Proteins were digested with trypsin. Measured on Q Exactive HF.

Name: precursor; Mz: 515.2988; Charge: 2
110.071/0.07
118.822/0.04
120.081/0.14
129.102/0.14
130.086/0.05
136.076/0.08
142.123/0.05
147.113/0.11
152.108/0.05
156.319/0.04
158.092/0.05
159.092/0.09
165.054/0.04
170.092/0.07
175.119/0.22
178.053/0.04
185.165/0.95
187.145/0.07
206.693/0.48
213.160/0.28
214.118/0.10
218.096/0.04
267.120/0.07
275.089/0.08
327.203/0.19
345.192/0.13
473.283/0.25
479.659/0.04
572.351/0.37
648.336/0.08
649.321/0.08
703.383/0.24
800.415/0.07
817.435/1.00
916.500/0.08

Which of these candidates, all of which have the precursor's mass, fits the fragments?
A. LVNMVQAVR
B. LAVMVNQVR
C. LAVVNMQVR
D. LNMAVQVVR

A, that is, LVNMVQAVR. Series b and y, matched ions: 7 for A, 2 for B, 2 for C and 2 for D.

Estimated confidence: 99%
Assigned peaks:
158.09 y1-NH3
175.12 y1
185.17 a2
213.16 b2
214.12 int. VN
327.20 b3
473.28 y4
572.35 y5
800.42 y7-NH3
817.44 y7
916.50 y8